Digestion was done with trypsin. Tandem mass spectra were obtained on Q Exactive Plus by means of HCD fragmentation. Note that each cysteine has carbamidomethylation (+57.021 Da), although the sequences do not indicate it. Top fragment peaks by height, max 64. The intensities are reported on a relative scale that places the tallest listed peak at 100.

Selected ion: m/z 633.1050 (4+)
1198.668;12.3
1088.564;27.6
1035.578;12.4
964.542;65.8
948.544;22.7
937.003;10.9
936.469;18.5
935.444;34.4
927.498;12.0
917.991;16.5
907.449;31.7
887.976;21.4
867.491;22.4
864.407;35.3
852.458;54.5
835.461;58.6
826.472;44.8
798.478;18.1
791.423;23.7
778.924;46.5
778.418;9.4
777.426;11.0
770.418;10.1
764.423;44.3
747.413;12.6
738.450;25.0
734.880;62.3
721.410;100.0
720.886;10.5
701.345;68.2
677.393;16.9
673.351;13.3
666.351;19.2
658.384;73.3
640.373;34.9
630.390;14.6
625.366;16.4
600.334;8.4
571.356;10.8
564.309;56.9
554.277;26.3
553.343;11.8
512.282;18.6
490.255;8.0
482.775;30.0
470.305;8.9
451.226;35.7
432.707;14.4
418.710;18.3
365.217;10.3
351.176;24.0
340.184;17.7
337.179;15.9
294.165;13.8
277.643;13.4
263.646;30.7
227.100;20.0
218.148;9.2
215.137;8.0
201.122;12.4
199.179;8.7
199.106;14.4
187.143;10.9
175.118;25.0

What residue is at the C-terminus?
Arginine, symbol R.

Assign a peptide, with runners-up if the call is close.
TRVITSPAFDSRHILASILFER
Assignment confidence: 0.99
Alternative assignments: -

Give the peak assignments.
y1: 175.118
y3: 451.226
y4: 564.309
y5: 677.393
y6: 764.423
y7: 835.461
y8: 948.544
y12^2: 721.410
y13^2: 778.924
y14^2: 852.458
y15^2: 887.976
b4: 470.305
b5: 571.356
b6: 658.384
b8: 826.472
b10: 1088.564
b12^2: 666.351
b13^2: 734.880
b13^3: 490.255
b14^2: 791.423
y13-NH3^2: 770.418
y16-H2O^2: 927.498
b5-H2O: 553.343
b6-H2O: 640.373
b17-H2O^2: 917.991
a6: 630.390
a8: 798.478
internal IT-CO: 187.143
internal SI: 201.122
internal IT: 215.137
internal RH: 294.165

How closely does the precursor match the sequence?
Referenced to the computed m/z of 633.1039, the error is +1.8 ppm.

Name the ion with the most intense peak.
Ion: y12^2. m/z: 721.410. Corresponds to the last 12 residues (SRHILASILFER), charge 2+.

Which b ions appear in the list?
b4, b5, b6, b8, b10, b12, b13 and b14.

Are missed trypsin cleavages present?
Missed cleavage count: 2; located after R2 and R12.